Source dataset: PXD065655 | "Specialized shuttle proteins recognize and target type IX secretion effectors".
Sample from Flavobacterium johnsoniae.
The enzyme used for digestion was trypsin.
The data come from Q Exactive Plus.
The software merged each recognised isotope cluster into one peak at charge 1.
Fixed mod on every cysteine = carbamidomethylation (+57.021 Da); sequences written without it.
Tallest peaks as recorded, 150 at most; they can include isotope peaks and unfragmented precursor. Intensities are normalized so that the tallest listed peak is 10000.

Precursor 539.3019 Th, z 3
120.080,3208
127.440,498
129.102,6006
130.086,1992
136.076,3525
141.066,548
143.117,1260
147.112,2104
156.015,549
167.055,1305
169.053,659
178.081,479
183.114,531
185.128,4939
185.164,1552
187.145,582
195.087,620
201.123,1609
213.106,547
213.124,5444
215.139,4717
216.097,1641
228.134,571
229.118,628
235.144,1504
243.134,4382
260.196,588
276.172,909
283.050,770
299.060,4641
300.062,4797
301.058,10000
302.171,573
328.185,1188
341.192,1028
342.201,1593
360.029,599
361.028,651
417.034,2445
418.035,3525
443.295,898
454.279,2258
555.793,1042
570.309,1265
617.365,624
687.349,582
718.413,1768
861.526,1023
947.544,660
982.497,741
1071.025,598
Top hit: LEVIDINTTQQTIK
Confidence: confident, 99%
Modified residues: none
Chemical formula: C70H122N18O25
Calculated monoisotopic mass: 1614.8829 Da
Bond coverage: 7 of 13
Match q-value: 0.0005
Protein: SprC (sprC, A1E5U3)
Residues: 88-101
Taxon: Flavobacterium johnsoniae
Precursor neutral mass: 1614.884 Da
Assignments:
ion	m/z
y1-18	129.102
y1-17	130.086
y1	147.112
a2	215.139
b2	243.134
y2	260.196
internal VID	328.185
b3	342.201
b5	570.309
y5	617.365
y6	718.413
b9-17	982.497